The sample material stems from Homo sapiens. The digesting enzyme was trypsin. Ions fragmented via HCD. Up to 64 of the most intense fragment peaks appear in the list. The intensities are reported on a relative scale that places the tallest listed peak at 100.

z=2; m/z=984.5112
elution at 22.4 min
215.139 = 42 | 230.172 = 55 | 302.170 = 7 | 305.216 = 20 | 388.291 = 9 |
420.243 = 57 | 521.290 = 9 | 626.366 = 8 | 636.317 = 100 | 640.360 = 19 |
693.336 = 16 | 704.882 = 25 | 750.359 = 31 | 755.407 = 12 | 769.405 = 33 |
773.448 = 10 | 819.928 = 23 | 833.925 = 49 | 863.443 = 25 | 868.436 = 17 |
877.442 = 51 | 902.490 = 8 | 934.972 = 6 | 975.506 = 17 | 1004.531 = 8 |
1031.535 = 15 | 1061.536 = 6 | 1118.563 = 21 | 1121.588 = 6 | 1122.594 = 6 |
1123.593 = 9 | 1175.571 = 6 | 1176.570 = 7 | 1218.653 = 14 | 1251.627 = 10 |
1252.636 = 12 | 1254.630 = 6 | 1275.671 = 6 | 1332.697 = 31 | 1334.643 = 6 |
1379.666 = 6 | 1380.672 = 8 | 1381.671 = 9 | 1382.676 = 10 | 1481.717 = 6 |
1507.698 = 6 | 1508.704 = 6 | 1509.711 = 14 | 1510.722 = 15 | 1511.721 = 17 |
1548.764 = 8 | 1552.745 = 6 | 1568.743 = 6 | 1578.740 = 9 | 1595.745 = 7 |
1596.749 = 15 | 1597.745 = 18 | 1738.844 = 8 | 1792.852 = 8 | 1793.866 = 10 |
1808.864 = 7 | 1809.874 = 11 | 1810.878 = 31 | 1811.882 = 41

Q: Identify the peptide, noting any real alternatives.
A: (tmtpro)-DTDGGPK(tmtpro)EEESPV
Posterior probability: 99%

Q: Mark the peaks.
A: y2 = 215.139 | y3 = 302.170 | whole tag = 305.216 | b1 = 420.243 | b2 = 521.290 | b3 = 636.317 | b7²⁺ = 640.360 | b4 = 693.336 | b8²⁺ = 704.882 | b5 = 750.359 | b9²⁺ = 769.405 | b10²⁺ = 833.925 | b11-H2O²⁺ = 868.436 | b11²⁺ = 877.442 | p-H2O²⁺ = 975.506 | y8 = 1218.653 | y9 = 1275.671 | y10 = 1332.697 | y12 = 1548.764

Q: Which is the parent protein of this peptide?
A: Monocarboxylate transporter 1 (SLC16A1, P53985), residues 488 to 500.

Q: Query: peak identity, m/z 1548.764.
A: You are looking at y12 at m/z 1548.764, which corresponds to the last 12 residues (TDGGPKEEESPV), charge 1+.

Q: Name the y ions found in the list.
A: y2, y3, y8, y9, y10 and y12.